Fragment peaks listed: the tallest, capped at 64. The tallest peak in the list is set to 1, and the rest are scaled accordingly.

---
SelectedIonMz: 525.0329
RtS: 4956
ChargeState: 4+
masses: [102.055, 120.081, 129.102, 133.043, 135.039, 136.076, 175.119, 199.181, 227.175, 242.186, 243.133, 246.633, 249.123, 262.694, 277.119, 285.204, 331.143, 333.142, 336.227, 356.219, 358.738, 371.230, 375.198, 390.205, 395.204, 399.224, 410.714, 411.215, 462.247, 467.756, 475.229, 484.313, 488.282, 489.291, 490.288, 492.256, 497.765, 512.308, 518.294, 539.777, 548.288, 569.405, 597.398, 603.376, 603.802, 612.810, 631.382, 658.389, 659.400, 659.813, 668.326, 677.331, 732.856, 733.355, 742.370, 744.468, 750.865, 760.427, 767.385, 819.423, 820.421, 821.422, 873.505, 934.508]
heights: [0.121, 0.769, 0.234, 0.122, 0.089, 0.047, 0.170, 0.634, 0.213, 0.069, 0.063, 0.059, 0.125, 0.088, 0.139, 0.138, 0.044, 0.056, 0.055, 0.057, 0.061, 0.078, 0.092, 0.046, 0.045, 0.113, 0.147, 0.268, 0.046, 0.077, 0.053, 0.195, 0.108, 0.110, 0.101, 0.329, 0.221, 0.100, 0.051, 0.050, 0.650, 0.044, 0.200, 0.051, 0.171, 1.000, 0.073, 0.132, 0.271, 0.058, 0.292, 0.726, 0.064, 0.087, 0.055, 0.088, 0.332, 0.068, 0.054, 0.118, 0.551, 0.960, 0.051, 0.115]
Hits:
  LKELIFEETARFQPGYR (99%)
Modified residues: none; Chemical formula: C97H149N25O27; Theoretical neutral mass: 2096.1055 Da; Precursor error: -1.4 ppm; Share of listed intensity explained: 60%; Organism: Homo sapiens
Ion assignments: 102.055 Imm-E, 120.081 Imm-F, 136.076 Imm-Y, 175.119 y1, 199.181 internal LI-CO, 227.175 internal LI, 242.186 b2, 243.133 internal EL, 246.633 y4++, 249.123 internal FE-CO, 277.119 internal FE, 356.219 internal ELI, 371.230 b3, 390.205 internal IFE, 395.204 y3, 462.247 y7++, 475.229 y4-NH3, 484.313 b4, 492.256 y4, 497.765 y8++, 539.777 y9-NH3++, 548.288 y9++, 569.405 a5, 597.398 b5, 603.802 y10-H2O++, 612.810 y10++, 668.326 y11-H2O++, 677.331 y11++, 744.468 b6, 750.865 y12++, 767.385 y6, 873.505 b7

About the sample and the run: Source species: Homo sapiens. Conditions of this sample: material: cultured breast cancer cells. The peptides come from proteins digested with trypsin. Fragmentation type: HCD.